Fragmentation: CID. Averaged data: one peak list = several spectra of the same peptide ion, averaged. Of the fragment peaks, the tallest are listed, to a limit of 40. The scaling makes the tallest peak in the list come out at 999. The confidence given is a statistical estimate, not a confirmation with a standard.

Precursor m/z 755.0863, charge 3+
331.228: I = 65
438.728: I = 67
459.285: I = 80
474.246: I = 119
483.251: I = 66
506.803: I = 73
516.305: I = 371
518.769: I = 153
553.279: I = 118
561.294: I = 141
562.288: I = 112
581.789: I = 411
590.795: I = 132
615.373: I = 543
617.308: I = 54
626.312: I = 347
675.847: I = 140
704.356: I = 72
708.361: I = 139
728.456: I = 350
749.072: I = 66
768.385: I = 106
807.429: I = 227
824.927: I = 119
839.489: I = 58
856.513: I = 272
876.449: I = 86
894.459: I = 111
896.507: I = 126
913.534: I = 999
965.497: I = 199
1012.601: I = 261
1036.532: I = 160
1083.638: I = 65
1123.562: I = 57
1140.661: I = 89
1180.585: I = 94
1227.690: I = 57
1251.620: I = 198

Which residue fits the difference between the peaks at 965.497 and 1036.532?
Between the peaks lies a gap of 71.035, matching alanine (A), for which the residue mass is 71.037.

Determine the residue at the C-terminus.
Lysine, K.

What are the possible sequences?
KGEFVFVSAASGAVGQIVGQLAK - 0.99

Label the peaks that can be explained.
331.23 is y3, 438.73 is b8-18(2+), 459.29 is y4, 474.25 is b9-18(2+), 483.25 is b9(2+), 506.80 is y10(2+), 516.31 is y5, 518.77 is b10(2+), 553.28 is b11-18(2+), 561.29 is b5, 562.29 is b11(2+), 581.79 is b12-18(2+), 590.80 is b12(2+), 615.37 is y6, 617.31 is b13-18(2+), 626.31 is b13(2+), 675.85 is b14(2+), 704.36 is b15(2+), 708.36 is b6, 728.46 is y7, 749.07 is precursor-18(3+), 768.39 is b16(2+), 807.43 is b7, 824.93 is b17(2+), 839.49 is y8-17, 856.51 is y8, 876.45 is b8-18, 894.46 is b8, 896.51 is y9-17, 913.53 is y9, 965.50 is b9, 1012.60 is y10, 1036.53 is b10, 1083.64 is y11, 1123.56 is b11, 1140.66 is y12, 1180.59 is b12, 1227.69 is y13, 1251.62 is b13

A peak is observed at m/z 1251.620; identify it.
What appears at m/z 1251.620 is b13, namely the first 13 residues (KGEFVFVSAASGA), charge 1+.

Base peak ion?
m/z 913.534 is labelled y9, which refers to the last 9 residues (GQIVGQLAK), charge 1+.

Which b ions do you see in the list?
b5, b6, b7, b8, b9, b10, b11, b12, b13, b14, b15, b16 and b17.

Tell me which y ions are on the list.
y3, y4, y5, y6, y7, y8, y9, y10, y11, y12 and y13.